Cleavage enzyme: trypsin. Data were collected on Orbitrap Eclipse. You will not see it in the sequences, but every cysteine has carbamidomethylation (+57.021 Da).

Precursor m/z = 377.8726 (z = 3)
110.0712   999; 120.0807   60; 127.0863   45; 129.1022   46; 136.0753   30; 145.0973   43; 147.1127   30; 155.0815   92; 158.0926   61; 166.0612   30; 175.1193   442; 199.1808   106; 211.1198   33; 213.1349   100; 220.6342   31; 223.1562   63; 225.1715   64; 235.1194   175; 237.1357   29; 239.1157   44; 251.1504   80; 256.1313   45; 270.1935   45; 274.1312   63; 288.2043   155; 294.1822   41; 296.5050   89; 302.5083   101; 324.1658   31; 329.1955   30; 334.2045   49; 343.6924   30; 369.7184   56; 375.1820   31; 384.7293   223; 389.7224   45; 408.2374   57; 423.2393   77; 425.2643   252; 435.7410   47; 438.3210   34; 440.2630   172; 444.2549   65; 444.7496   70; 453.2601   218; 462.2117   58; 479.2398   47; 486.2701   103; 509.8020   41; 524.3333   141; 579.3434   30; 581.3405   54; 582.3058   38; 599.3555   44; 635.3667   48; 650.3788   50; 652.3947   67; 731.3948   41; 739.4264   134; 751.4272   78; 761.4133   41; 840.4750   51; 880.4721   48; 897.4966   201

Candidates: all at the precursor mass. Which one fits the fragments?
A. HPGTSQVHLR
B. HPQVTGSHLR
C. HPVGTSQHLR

A; HPGTSQVHLR.

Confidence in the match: almost certain, 99%
Annotated peaks: [(175.1193, "y1"), (288.2043, "y2"), (425.2643, "y3"), (213.1349, "y3++"), (524.3333, "y4"), (652.3947, "y5"), (739.4264, "y6"), (840.4750, "y7"), (897.4966, "y8"), (235.1194, "b2"), (158.0926, "y1-NH3"), (270.1935, "y2-H2O"), (408.2374, "y3-NH3"), (635.3667, "y5-NH3"), (880.4721, "y8-NH3"), (274.1312, "b3-H2O"), (375.1820, "b4-H2O"), (462.2117, "b5-H2O"), (127.0863, "int(PG-CO)"), (155.0815, "int(PG)"), (223.1562, "int(HL-CO)"), (237.1357, "int(VH)"), (251.1504, "int(HL)"), (256.1313, "int(PGT)"), (110.0712, "imm. H")]